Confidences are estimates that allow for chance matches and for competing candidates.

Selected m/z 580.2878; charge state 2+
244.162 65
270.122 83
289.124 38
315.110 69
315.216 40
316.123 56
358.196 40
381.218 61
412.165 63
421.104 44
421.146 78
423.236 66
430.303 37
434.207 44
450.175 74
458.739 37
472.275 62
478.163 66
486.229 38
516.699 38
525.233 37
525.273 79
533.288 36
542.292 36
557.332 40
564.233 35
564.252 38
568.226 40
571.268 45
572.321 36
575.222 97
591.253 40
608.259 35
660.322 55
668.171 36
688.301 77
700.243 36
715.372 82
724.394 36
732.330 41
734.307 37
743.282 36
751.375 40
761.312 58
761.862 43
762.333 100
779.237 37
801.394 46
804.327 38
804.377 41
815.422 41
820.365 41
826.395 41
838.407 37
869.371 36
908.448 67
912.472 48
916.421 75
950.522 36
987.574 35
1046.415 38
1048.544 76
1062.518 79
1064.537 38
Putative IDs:
1. PGPC[+57.0215]YLLDPK [99%]
Mods: carbamidomethylation on C4
Mass error: -11.4 ppm
Intensity explained: 20%
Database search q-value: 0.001
Observed mass: 1158.561 Da
Cleavage: one end was not made by the enzyme
Stretches of unproven order: G2-P3, P9-K10
Fragment assignments: 244.162 = y2, 412.165 = b4, 472.275 = y4, 575.222 = b5, 688.301 = b6, 801.394 = b7, 908.448 = y7, 916.421 = b8, 1062.518 = y9

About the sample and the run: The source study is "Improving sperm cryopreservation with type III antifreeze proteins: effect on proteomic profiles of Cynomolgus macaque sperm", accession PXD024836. The sample was digested using trypsin. The mass spectrometer used for acquisition was timsTOF Pro.